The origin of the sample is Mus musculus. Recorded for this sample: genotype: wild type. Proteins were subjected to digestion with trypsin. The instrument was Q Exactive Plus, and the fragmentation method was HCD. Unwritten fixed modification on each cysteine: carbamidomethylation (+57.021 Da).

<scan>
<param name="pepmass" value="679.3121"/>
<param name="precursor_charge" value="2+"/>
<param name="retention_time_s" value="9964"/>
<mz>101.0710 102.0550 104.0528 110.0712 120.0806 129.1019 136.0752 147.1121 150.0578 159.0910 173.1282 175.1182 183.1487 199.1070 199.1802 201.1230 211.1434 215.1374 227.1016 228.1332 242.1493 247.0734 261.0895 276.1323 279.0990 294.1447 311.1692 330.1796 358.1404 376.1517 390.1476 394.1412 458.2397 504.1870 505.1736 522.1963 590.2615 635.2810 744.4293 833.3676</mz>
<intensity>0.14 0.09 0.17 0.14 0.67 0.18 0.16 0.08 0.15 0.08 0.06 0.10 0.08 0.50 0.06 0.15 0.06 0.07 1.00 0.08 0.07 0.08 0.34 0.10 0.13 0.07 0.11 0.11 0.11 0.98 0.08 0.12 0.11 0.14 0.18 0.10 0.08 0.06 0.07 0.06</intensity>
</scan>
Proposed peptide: QFMDIFSLPEM
Posterior probability: 99%
Modifications: none; Precursor error: +0.2 ppm; Bond coverage: 6 of 10; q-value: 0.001; Order not fixed by the main ion series: Q1-F2, M3-D4, F6-L8
Explained peaks:
m/z 101.0710: a1
m/z 102.0550: Imm-E
m/z 104.0528: Imm-M
m/z 120.0806: Imm-F
m/z 150.0578: y1
m/z 173.1282: internal SL-28
m/z 183.1487: internal LP-28
m/z 199.1070: internal PE-28
m/z 201.1230: internal SL
m/z 211.1434: internal LP
m/z 227.1016: internal PE
m/z 247.0734: internal MD
m/z 261.0895: y2-18
m/z 276.1323: b2
m/z 279.0990: y2
m/z 358.1404: y3-18
m/z 376.1517: y3
m/z 390.1476: b3-17
m/z 394.1412: internal FMD
m/z 504.1870: b4-18
m/z 505.1736: b4-17
m/z 522.1963: b4
m/z 635.2810: b5